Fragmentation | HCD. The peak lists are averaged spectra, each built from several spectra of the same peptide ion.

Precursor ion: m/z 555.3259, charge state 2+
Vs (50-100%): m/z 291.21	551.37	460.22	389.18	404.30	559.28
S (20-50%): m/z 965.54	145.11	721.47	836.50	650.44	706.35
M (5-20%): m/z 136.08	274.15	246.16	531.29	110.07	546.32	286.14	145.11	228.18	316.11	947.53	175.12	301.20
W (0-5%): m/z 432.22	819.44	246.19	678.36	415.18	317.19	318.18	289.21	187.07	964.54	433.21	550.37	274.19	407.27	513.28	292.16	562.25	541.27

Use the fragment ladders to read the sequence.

For the precursor at m/z 555.3259 in charge state 2+, the neutral mass is 1108.637 Da.

y ladder as read from the C-terminus, with water plus a proton (19.018) as the base:
y1 291.21: +272.19 = K(+144.10)
y2 404.30: +113.09 = L/I
y3 551.37: +147.07 = F
y4 650.44: +99.07 = V
y5 721.47: +71.03 = A
y6 836.50: +115.03 = D
Beyond the last y ion, up to the whole peptide (MH+): 273.14 = E with the terminal +144.10

From the N-terminus, the b series, with one proton (1.007) as its origin:
b1 274.15: +273.14 = E with the terminal +144.10
b2 389.18: +115.03 = D
b3 460.22: +71.04 = A
b4 559.28: +99.06 = V
b5 706.35: +147.07 = F
b6 819.44: +113.09 = L/I
Gap from the last b ion to MH+ - H2O: 272.19 = K(+144.10)

The matched peptide reads (+144.10)-EDAVFLK(+144.10) and has a calculated mass of 1108.637 Da. The steps do not tell L from I, so the letters chosen there are not shown by the ladders.

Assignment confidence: 0.99
What each peak is: [(145.11, "cleaved tag"), (187.07, "int. DA"), (246.16, "a1"), (274.15, "b1"), (274.19, "y1-NH3"), (286.14, "int. DAV"), (291.21, "y1"), (318.18, "int. AVF"), (389.18, "b2"), (404.30, "y2"), (432.22, "a3"), (433.21, "int. DAVF"), (460.22, "b3"), (531.29, "a4"), (541.27, "b4-H2O"), (546.32, "parent-H2O++"), (551.37, "y3"), (559.28, "b4"), (650.44, "y4"), (678.36, "a5"), (706.35, "b5"), (721.47, "y5"), (819.44, "b6"), (836.50, "y6")]